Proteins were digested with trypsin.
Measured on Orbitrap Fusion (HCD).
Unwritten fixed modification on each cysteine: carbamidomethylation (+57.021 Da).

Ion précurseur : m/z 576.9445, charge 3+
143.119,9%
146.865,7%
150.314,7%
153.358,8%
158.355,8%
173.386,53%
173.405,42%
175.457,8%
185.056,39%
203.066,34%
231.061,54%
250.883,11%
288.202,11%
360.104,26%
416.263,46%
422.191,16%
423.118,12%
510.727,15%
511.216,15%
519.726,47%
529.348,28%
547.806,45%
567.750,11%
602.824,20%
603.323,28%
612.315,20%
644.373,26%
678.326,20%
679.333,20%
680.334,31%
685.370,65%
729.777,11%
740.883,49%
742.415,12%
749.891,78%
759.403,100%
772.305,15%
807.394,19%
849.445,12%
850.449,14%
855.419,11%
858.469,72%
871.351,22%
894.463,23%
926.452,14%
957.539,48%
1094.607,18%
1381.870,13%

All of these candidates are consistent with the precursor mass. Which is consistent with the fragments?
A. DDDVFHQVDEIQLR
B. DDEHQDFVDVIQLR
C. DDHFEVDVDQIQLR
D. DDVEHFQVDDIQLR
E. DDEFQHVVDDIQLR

The answer is E.

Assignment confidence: secure
What each peak is: 288.202 -> y2; 416.263 -> y3; 529.348 -> y4; 644.373 -> y5; 759.403 -> y6; 858.469 -> y7; 957.539 -> y8; 1094.607 -> y9; 547.806 -> y9^2+; 685.370 -> y11^2+; 749.891 -> y12^2+; 807.394 -> y13^2+; 231.061 -> b2; 360.104 -> b3; 772.305 -> b6; 871.351 -> b7; 602.824 -> y10-H2O^2+; 603.323 -> y10-NH3^2+; 740.883 -> y12-H2O^2+; 203.066 -> a2